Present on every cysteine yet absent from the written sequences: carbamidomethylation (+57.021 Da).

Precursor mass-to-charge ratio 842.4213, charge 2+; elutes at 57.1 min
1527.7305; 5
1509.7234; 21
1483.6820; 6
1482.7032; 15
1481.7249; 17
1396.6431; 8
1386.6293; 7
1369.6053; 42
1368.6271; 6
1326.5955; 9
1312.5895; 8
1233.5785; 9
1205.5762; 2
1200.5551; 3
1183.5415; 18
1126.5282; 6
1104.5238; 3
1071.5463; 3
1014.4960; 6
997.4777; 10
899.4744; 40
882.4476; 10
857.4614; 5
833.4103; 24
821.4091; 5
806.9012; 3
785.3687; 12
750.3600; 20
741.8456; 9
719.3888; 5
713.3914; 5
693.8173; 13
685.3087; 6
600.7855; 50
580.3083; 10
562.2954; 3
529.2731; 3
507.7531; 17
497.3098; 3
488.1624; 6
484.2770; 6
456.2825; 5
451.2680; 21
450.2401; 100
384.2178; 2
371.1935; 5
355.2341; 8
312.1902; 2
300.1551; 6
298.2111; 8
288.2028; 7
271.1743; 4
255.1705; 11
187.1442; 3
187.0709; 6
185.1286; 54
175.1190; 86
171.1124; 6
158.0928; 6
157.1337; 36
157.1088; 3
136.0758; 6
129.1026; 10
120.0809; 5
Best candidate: ALIGEGEDYREYLR (confidence 99%)
Mods: none; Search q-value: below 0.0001; Taxon: Myxococcus xanthus; Precursor neutral mass: 1682.828 Da
Fragment ions:
m/z 175.1190: y1+
m/z 185.1286: b2+
m/z 600.7855: y9++
m/z 1369.6053: y11-NH3+
m/z 899.4744: y6+
m/z 157.1337: a2+
m/z 833.4103: p-H2O++
m/z 451.2680: y3+
m/z 1509.7234: b13+
m/z 750.3600: y12++
m/z 1183.5415: y9-NH3+
m/z 1481.7249: a13+
m/z 507.7531: y7++
m/z 693.8173: y11++
m/z 785.3687: b8+
m/z 580.3083: y4+
m/z 882.4476: y6-NH3+
m/z 997.4777: y7-NH3+
m/z 1233.5785: b11+
m/z 741.8456: y12-NH3++
m/z 298.2111: b3+
m/z 1312.5895: y10-NH3+
m/z 1396.6431: b12+
m/z 355.2341: b4+
m/z 1386.6293: y11+
m/z 288.2028: y2+
m/z 300.1551: IGE internal
m/z 158.0928: y1-NH3+
m/z 484.2770: b5+
m/z 136.0758: immonium Y
m/z 187.0709: GE internal
m/z 685.3087: y11-NH3++
m/z 1368.6271: y11-H2O+
m/z 1014.4960: y7+
m/z 171.1124: IG internal
m/z 719.3888: y5-NH3+
m/z 456.2825: a5+
m/z 271.1743: y2-NH3+
m/z 562.2954: y4-H2O+
m/z 806.9012: y13++
m/z 1104.5238: b10+
m/z 1200.5551: y9+
m/z 157.1088: y1-H2O+
m/z 1205.5762: a11+

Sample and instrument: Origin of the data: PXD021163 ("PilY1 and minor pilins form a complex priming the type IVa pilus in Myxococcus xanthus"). Sample organism: Myxococcus xanthus DK 1622. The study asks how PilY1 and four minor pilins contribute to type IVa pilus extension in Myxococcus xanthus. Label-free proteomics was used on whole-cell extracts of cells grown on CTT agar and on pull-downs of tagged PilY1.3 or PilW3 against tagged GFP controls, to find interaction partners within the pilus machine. Sample details: strain: DK1622 derivative. Peptides were generated by digestion with trypsin. The measurements were made on Q Exactive.